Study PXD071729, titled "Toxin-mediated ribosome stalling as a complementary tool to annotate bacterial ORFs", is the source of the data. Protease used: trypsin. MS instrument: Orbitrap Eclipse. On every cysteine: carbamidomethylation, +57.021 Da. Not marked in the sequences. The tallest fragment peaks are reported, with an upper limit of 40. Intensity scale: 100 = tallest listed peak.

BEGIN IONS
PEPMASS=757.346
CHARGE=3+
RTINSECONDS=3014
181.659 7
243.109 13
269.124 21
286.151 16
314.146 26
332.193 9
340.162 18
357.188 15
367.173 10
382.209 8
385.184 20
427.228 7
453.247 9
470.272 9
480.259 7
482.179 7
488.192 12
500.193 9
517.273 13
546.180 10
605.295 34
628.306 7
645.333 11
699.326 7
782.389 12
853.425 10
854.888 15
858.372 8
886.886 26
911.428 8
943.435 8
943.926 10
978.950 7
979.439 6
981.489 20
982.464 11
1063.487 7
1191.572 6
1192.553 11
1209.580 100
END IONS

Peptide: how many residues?
27 residues in total.

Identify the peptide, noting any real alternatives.
AGGGAALGGGGM(ox)GMPMGAAHQGQGGAK, strong, 95%

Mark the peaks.
243.109: b4+
286.151: a5+
314.146: b5+
332.193: y4+
357.188: a6+
367.173: b6-H2O+
385.184: b6+
480.259: b7-H2O+
517.273: y6+
605.295: y13++
628.306: y7-NH3+
645.333: y7+
699.326: y15++
782.389: y8+
853.425: y9+
854.888: y20-CH4SO++
858.372: y19++
886.886: y20++
911.428: y21-CH4SO++
943.435: y21++
978.950: y22++
981.489: y11+
1192.553: y13-NH3+
1209.580: y13+

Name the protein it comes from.
ESX-1 secretion-associated protein EspB (espB, P9WJD9), residues 399 to 425.

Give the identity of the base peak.
m/z 1209.580, ion y13+, the last 13 residues (PMGAAHQGQGGAK), charge 1+.

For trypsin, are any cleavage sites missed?
No site was missed.

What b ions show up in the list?
b4, b5 and b6.